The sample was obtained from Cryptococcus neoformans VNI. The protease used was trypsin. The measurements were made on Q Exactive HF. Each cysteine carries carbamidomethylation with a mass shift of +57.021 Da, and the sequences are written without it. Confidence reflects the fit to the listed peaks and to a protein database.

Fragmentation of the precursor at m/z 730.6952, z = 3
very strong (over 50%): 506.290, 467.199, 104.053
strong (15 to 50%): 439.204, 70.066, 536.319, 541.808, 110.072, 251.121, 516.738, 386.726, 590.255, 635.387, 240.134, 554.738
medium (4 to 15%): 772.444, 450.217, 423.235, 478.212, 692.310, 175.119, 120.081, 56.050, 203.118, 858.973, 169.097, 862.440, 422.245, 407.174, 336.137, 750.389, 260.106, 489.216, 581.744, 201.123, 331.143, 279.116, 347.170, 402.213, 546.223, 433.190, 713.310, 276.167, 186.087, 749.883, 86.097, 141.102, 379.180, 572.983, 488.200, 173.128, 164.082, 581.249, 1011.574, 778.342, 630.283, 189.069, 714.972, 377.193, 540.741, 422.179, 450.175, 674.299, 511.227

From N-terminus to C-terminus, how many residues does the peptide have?
Length: 22 residues.

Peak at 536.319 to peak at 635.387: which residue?
The two peaks differ by 99.068; this matches valine (V), residue mass 99.068.

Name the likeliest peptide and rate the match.
ANSGHPGAPMGMAPAAHVLFTR
Certainty: 0.99
Other candidates: none in contention

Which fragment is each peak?
70.066: Imm-P
86.097: Imm-L/I
104.053: Imm-M
110.072: Imm-H
120.081: Imm-F
141.102: int. AP-CO
169.097: int. AP
175.119: y1
186.087: b2
189.069: int. MG
203.118: y3-H2O 2+
240.134: int. APA
260.106: int. GMA
276.167: y2
377.193: int. PAAH
386.726: y6 2+
422.245: y7 2+
423.235: y3
439.204: a5
450.175: b5-NH3
467.199: b5
488.200: int. PMGMA
489.216: b11 2+
506.290: y9 2+
536.319: y4
541.808: y10 2+
546.223: b12-NH3 2+
554.738: b12 2+
581.249: b13-H2O 2+
581.744: b13-NH3 2+
590.255: b13 2+
635.387: y5
674.299: b15 2+
692.310: b8
749.883: y14 2+
750.389: y14 2+ isotope
772.444: y6
778.342: b17 2+
862.440: y17 2+
1011.574: y9

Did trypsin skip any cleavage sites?
None present.

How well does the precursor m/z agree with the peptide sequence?
Theory gives m/z 730.6947; the error is then +0.7 ppm.

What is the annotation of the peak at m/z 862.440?
m/z 862.440 represents y17 2+, namely the last 17 residues (PGAPMGMAPAAHVLFTR), charge 2+.